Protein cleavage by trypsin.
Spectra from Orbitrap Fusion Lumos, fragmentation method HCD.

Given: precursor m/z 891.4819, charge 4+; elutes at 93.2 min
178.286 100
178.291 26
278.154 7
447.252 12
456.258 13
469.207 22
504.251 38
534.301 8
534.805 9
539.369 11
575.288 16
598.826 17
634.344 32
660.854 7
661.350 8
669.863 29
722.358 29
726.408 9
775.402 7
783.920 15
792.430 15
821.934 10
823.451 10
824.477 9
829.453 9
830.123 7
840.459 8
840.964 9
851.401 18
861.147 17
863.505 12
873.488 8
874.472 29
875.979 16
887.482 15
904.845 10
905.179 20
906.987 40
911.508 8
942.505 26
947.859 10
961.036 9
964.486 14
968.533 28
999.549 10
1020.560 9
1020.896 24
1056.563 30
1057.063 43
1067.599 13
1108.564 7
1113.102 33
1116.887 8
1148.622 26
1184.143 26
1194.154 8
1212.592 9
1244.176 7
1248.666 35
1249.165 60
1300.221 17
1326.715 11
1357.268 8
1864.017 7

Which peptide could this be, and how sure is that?
RVAVIGGGNSGVEAAIDLAGIVEHVTLLEFAPEMK [99%]

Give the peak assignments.
1249.165	y23^2 iso1
1057.063	y19^2 iso1
906.987	y16^2
504.251	y4
1248.666	y23^2
1113.102	y20^2
634.344	b14^2
1056.563	y19^2
722.358	y6
669.863	b15^2
968.533	b11
1184.143	y22^2
942.505	y17^2
1148.622	y21^2
1020.896	b31^3 iso1
905.179	b28^3 iso1
851.401	y7
598.826	b13^2
1300.221	b27^2
575.288	y5
875.979	b19^2
783.920	b17^2
964.486	y8
456.258	b10^2
1067.599	b12
447.252	b10-H2O^2
539.369	b5
1326.715	y25^2
904.845	b28^3
947.859	b29^3
821.934	y14^2
840.964	b18^2 iso1
726.408	b16^2
961.036	b21^2
829.453	b26^3
824.477	b9
1020.560	b31^3
534.805	b12^2 iso1
534.301	b12^2
911.508	b10
840.459	b18^2
661.350	b15-NH3^2
660.854	b15-H2O^2
775.402	b17-NH3^2
278.154	y2